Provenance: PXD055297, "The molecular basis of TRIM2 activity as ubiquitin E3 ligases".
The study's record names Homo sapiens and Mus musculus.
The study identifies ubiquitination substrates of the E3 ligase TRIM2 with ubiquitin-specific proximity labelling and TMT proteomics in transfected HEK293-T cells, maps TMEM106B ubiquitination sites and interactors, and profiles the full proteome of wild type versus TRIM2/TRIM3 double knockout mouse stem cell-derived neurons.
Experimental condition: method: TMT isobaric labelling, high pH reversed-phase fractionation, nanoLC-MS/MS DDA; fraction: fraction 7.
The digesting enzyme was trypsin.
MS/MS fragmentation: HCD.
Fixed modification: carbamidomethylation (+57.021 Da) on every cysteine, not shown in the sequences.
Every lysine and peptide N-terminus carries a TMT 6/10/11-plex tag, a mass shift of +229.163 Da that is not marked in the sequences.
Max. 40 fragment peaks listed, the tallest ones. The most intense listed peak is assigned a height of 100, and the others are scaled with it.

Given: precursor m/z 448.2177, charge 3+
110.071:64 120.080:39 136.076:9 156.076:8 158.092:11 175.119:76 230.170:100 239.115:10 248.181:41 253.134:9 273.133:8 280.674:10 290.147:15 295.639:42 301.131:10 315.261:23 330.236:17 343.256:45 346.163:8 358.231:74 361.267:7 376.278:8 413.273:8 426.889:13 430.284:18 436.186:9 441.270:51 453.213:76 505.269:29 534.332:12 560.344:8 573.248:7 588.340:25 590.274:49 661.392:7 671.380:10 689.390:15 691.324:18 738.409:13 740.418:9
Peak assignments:
- intact tag, 230.170
- y3, 453.213
- y1, 175.119
- b1, 358.231
- imm. H, 110.071
- b2-CH4SO, 441.270
- y4, 590.274
- y4^2, 295.639
- imm. F, 120.080
- b2, 505.269
- b3-CH4SO, 588.340
- y5, 691.324
- a1, 330.236
- b4-CH4SO, 689.390
- y2, 290.147
- precursor-CH4SO^3, 426.889
- y1-NH3, 158.092
- internal HY, 301.131
- internal TH, 239.115
- y3-NH3, 436.186
- imm. Y, 136.076
- y5^2, 346.163
- y4-NH3, 573.248
Sequence: QM(+15.99)FTHYDR (confidence 0.99)
Mods: oxidation on M2 | Elemental formula: C56[13C]4H88N15[15N]O17S | Theoretical neutral mass: 1341.6339 Da | Mass error: -1.9 ppm | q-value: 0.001 | Stretches of unproven order: none